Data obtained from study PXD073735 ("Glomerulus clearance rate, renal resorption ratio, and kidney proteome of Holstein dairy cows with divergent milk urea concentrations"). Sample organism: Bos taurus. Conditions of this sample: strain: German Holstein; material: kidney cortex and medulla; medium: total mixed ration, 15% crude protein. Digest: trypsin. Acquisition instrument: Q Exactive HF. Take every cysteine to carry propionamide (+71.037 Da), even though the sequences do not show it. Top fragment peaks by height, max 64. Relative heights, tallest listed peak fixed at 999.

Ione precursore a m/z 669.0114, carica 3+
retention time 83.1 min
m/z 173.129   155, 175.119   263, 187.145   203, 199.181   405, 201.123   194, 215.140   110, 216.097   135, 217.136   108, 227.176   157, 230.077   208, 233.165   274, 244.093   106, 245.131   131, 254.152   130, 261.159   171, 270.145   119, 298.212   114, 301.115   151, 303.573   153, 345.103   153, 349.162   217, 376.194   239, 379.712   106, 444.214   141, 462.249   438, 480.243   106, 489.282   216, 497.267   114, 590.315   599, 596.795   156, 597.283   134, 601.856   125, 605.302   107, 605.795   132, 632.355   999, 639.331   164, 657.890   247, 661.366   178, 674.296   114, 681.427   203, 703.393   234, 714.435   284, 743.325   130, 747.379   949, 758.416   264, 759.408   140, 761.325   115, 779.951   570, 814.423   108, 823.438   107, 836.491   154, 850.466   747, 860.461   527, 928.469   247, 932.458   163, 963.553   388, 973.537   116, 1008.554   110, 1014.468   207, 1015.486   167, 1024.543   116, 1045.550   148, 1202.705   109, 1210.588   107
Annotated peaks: 175.119 y1 +R | 349.162 y2 +C | 462.249 y3 +I | 632.355 y5 +GI | 747.379 y6 +D | 860.461 y7 +L | 973.537 y8 +L | 201.123 b2 +LS | 674.296 b6 | 761.325 b7 +S | 270.145 b3-H2O | 743.325 b7-H2O | 1014.468 b10-H2O | 173.129 a2
Sequence: LSSQEESIGTLLDGIICR (confidence 99%)
Modifications: only the fixed ones; Chemical formula: C84H145N23O31S; Monoisotopic mass: 2004.0198 Da; Share of listed intensity explained: 32%; Cleavages seen: 10 of 17; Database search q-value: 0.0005; Source protein: EKC/KEOPS complex subunit TPRKB (TPRKB, E1BN75); Residues: 272-289; Order not fixed by the main ion series: L1-S2, S3-E6, I8-T10, G14-I15
Looks chimeric with: QATTIIADNIIFLSDQIK/3 at m/z 668.71, with 590.315 y5 | 703.393 y6 | 814.423 b8 | 850.466 y7 | 928.469 b9 | 963.553 y8